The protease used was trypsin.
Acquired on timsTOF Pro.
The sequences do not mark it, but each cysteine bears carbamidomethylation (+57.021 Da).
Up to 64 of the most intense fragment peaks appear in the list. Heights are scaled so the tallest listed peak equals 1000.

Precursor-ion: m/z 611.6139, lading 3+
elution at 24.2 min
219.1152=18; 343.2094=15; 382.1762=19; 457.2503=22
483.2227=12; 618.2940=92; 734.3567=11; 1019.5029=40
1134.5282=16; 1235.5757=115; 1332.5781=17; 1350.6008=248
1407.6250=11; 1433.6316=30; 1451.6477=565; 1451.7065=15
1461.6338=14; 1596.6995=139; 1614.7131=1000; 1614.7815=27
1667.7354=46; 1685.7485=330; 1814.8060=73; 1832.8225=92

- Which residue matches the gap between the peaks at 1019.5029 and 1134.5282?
  It works out to 115.0253, which fits aspartate (D) (residue mass 115.0269).

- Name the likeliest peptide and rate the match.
  FAYTDTDRENYNPAR (confidence 0.99)

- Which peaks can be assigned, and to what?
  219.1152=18 b2; 343.2094=15 y3; 382.1762=19 b3; 457.2503=22 y4
483.2227=12 b4; 618.2940=92 y10^2; 734.3567=11 y6; 1019.5029=40 y8
1134.5282=16 y9; 1235.5757=115 y10; 1332.5781=17 unknown; 1350.6008=248 y11
1407.6250=11 unknown; 1433.6316=30 y12-H2O; 1451.6477=565 y12; 1451.7065=15 unknown
1461.6338=14 unknown; 1596.6995=139 y13-H2O; 1614.7131=1000 y13; 1614.7815=27 unknown
1667.7354=46 y14-H2O; 1685.7485=330 y14; 1814.8060=73 unknown; 1832.8225=92 precursor